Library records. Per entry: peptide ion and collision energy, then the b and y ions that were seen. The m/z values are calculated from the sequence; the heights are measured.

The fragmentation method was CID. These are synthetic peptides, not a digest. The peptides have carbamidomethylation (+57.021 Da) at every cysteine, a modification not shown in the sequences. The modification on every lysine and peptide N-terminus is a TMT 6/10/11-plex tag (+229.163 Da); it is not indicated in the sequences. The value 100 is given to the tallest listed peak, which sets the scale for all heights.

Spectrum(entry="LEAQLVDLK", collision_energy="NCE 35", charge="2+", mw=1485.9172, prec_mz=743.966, ions=[(343.254, 12, "b1"), (376.276, 35, "y1"), (472.297, 23, "b2"), (489.360, 100, "y2"), (543.334, 10, "b3"), (572.842, 4, "y8^2"), (604.387, 25, "y3"), (671.393, 19, "b4"), (703.455, 19, "y4"), (784.477, 23, "b5"), (816.539, 15, "y5"), (883.545, 23, "b6"), (944.598, 10, "y6"), (998.572, 90, "b7"), (1015.635, 19, "y7"), (1111.656, 17, "b8"), (1144.677, 21, "y8")])

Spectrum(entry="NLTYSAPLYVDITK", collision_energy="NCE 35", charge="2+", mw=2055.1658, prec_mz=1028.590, ions=[(344.213, 13, "b1"), (376.276, 11, "y1"), (457.297, 17, "b2"), (477.323, 16, "y2"), (540.829, 8, "y7^2"), (558.345, 22, "b3"), (589.355, 3, "y8^2"), (590.407, 46, "y3"), (705.434, 21, "y4"), (721.408, 22, "b4"), (804.503, 13, "y5"), (808.440, 42, "b5"), (879.477, 52, "b6"), (967.566, 15, "y6"), (976.530, 3, "b7"), (1080.650, 4, "y7"), (1089.614, 11, "b8"), (1177.703, 100, "y8"), (1248.740, 23, "y9"), (1252.677, 11, "b9"), (1335.772, 31, "y10"), (1351.746, 9, "b10"), (1466.773, 27, "b11"), (1498.835, 17, "y11"), (1579.857, 5, "b12"), (1599.883, 15, "y12"), (1680.905, 4, "b13"), (1712.967, 4, "y13")])

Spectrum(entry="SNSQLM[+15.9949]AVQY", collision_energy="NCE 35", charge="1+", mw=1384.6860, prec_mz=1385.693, ions=[(431.245, 1, "b2"), (518.277, 3, "b3"), (646.336, 20, "b4"), (759.420, 35, "b5"), (906.455, 24, "b6"), (977.492, 43, "b7"), (1076.561, 100, "b8"), (1204.619, 74, "b9")])

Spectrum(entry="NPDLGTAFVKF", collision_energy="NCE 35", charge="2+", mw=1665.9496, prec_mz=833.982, ions=[(344.213, 51, "b1"), (441.266, 7, "b2"), (523.344, 34, "y2"), (556.293, 100, "b3"), (622.413, 18, "y3"), (662.379, 4, "y10^2"), (669.377, 22, "b4"), (726.398, 10, "b5"), (751.443, 66, "b10^2"), (769.481, 23, "y4"), (840.518, 15, "y5"), (898.483, 14, "b7"), (941.566, 11, "y6"), (998.587, 39, "y7"), (1045.552, 20, "b8"), (1111.671, 82, "y8"), (1144.620, 21, "b9"), (1226.698, 5, "y9"), (1323.751, 82, "y10")])

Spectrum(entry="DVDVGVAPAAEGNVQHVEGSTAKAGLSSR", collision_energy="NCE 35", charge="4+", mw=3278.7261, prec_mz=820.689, ions=[(345.197, 1, "b1"), (349.183, 2, "y3"), (444.266, 2, "b2"), (474.295, 2, "y7^2"), (509.814, 2, "y8^2"), (543.635, 3, "y14^3"), (559.292, 10, "b3"), (560.338, 4, "y9^2"), (586.322, 2, "y15^3"), (590.326, 2, "y6"), (603.854, 3, "y10^2"), (619.344, 2, "y16^3"), (632.365, 7, "y11^2"), (658.361, 2, "b4"), (676.366, 12, "y18^3"), (696.886, 12, "y12^2"), (715.382, 25, "b5"), (719.380, 5, "y19^3"), (743.059, 11, "y20^3"), (746.420, 6, "y13^2"), (766.738, 5, "y21^3"), (799.089, 100, "y22^3"), (814.451, 16, "b6"), (855.791, 1, "y24^3"), (874.798, 3, "y25^3"), (878.979, 18, "y15^2"), (885.488, 48, "b7"), (894.958, 3, "b16^2"), (897.477, 2, "b23^3"), (907.821, 5, "y26^3"), (928.513, 7, "y16^2"), (944.492, 4, "b17^2"), (946.163, 3, "y27^3"), (947.584, 2, "y7"), (977.857, 3, "b26^3"), (979.186, 3, "y28^3"), (985.534, 9, "y17^2"), (1006.868, 4, "b27^3"), (1009.013, 5, "b18^2"), (1014.045, 30, "y18^2"), (1018.621, 2, "y8"), (1053.578, 4, "b9"), (1078.567, 20, "y19^2"), (1114.085, 16, "y20^2"), (1119.668, 2, "y9"), (1124.615, 3, "b10"), (1149.604, 7, "y21^2"), (1167.082, 2, "b22^2"), (1198.130, 50, "y22^2"), (1253.657, 3, "b11"), (1263.722, 1, "y11"), (1392.764, 2, "y12"), (1523.790, 1, "b14"), (1651.849, 1, "b15")])

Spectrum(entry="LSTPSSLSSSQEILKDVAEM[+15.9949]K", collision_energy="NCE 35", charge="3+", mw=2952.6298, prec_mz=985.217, ions=[(343.254, 12, "b1"), (376.276, 25, "y1"), (531.334, 25, "b3"), (723.391, 12, "y4"), (822.459, 25, "y5"), (933.026, 12, "y12^2"), (937.486, 12, "y6"), (1009.083, 25, "b15^2"), (1066.596, 100, "b16^2"), (1116.130, 38, "b17^2"), (1151.649, 12, "b18^2"), (1212.159, 62, "y18^2"), (1216.170, 25, "b19^2"), (1262.683, 12, "y19^2"), (1289.688, 12, "b20^2"), (1306.199, 38, "y20^2")])

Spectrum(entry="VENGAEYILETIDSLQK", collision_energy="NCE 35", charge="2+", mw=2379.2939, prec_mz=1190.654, ions=[(376.276, 11, "y1"), (458.281, 5, "b2"), (504.334, 20, "y2"), (572.324, 12, "b3"), (617.418, 13, "y3"), (629.346, 10, "b4"), (638.372, 2, "y9^2"), (694.914, 1, "y10^2"), (700.383, 11, "b5"), (704.450, 82, "y4"), (776.445, 3, "y11^2"), (819.477, 46, "y5"), (829.425, 33, "b6"), (876.485, 2, "y13^2"), (932.561, 24, "y6"), (962.017, 1, "y15^2"), (992.489, 60, "b7"), (1026.539, 2, "y16^2"), (1033.609, 58, "y7"), (1105.573, 78, "b8"), (1162.652, 55, "y8"), (1218.657, 30, "b9"), (1275.736, 62, "y9"), (1347.699, 50, "b10"), (1388.820, 34, "y10"), (1448.747, 17, "b11"), (1551.883, 33, "y11"), (1561.831, 6, "b12"), (1676.858, 100, "b13"), (1680.926, 14, "y12"), (1751.963, 4, "y13"), (1763.890, 3, "b14"), (1808.984, 13, "y14"), (1876.974, 10, "b15"), (1923.027, 17, "y15")])

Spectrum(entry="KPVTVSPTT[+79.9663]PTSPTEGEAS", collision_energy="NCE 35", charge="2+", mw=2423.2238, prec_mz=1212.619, ions=[(492.194, 4, "y5"), (587.428, 100, "b1"), (593.241, 6, "y6"), (684.481, 6, "b2"), (690.294, 12, "y7"), (725.410, 9, "b9^2"), (773.936, 1, "b10^2"), (777.326, 7, "y8"), (783.549, 37, "b3"), (824.460, 8, "b11^2"), (867.976, 12, "b12^2"), (878.374, 14, "y9"), (884.597, 17, "b4"), (916.502, 4, "b13^2"), (967.026, 4, "b14^2"), (975.427, 33, "y10"), (983.665, 78, "b5"), (1031.547, 11, "b15^2"), (1060.058, 7, "b16^2"), (1070.697, 100, "b6"), (1124.579, 31, "b17^2"), (1156.441, 40, "y11"), (1160.098, 44, "b18^2"), (1167.750, 8, "b7"), (1257.488, 12, "y12"), (1268.798, 20, "b8"), (1354.541, 14, "y13"), (1441.573, 12, "y14"), (1449.812, 100, "b9"), (1540.641, 1, "y15"), (1546.865, 1, "b10"), (1641.689, 1, "y16"), (1647.912, 17, "b11"), (1734.944, 37, "b12"), (1740.758, 3, "y17"), (1837.810, 5, "y18")])

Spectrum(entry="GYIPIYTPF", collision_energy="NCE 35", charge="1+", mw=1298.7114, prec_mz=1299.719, ions=[(450.255, 19, "b2"), (563.339, 53, "b3"), (660.392, 5, "b4"), (737.387, 7, "y6"), (773.476, 28, "b5"), (850.471, 2, "y7"), (936.539, 52, "b6"), (1037.587, 100, "b7"), (1134.640, 8, "b8")])

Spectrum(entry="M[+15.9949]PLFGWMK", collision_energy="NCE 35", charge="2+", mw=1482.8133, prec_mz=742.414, ions=[(376.276, 15, "y1"), (377.206, 30, "b1"), (507.316, 14, "y2"), (554.315, 10, "y7^2"), (587.342, 5, "b3"), (693.396, 7, "y3"), (734.411, 5, "b4"), (750.417, 23, "y4"), (791.432, 2, "b5"), (897.485, 20, "y5"), (977.512, 5, "b6"), (1010.569, 2, "y6"), (1107.622, 100, "y7"), (1108.552, 56, "b7")])

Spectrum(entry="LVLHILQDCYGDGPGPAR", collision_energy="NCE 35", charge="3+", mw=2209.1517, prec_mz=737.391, ions=[(343.254, 7, "b1"), (346.736, 66, "b4^2"), (400.230, 2, "y4"), (403.279, 49, "b5^2"), (442.323, 13, "b2"), (459.821, 16, "b6^2"), (497.283, 12, "y5"), (523.850, 19, "b7^2"), (554.305, 79, "y6"), (555.407, 74, "b3"), (581.363, 51, "b8^2"), (582.741, 10, "y11^2"), (646.770, 10, "y12^2"), (661.379, 23, "b9^2"), (669.331, 7, "y7"), (692.466, 39, "b4"), (703.312, 6, "y13^2"), (726.353, 16, "y8"), (742.910, 6, "b10^2"), (759.854, 4, "y14^2"), (771.421, 9, "b11^2"), (805.550, 21, "b5"), (828.935, 100, "b12^2"), (857.445, 16, "b13^2"), (889.416, 19, "y9"), (905.972, 1, "b14^2"), (918.634, 14, "b6"), (934.482, 8, "b15^2"), (1018.527, 8, "b17^2"), (1046.692, 3, "b7"), (1049.447, 21, "y10"), (1161.719, 3, "b8"), (1164.474, 27, "y11"), (1292.532, 17, "y12"), (1405.616, 12, "y13"), (1518.701, 1, "y14")])

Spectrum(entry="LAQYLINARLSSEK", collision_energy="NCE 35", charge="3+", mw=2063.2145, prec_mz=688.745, ions=[(343.254, 17, "b1"), (376.276, 31, "y1"), (414.291, 12, "b2"), (474.787, 2, "y6^2"), (505.318, 8, "y2"), (510.306, 6, "y7^2"), (542.350, 23, "b3"), (567.327, 8, "y8^2"), (592.350, 17, "y3"), (623.869, 10, "y9^2"), (636.885, 19, "b9^2"), (679.382, 21, "y4"), (680.411, 8, "y10^2"), (693.427, 2, "b10^2"), (705.413, 29, "b4"), (736.943, 25, "b11^2"), (761.943, 25, "y11^2"), (780.459, 4, "b12^2"), (792.466, 31, "y5"), (818.497, 40, "b5"), (825.972, 21, "y12^2"), (844.980, 35, "b13^2"), (861.491, 100, "y13^2"), (931.581, 25, "b6"), (948.568, 4, "y6"), (1045.624, 6, "b7"), (1116.661, 10, "b8"), (1133.648, 4, "y8")])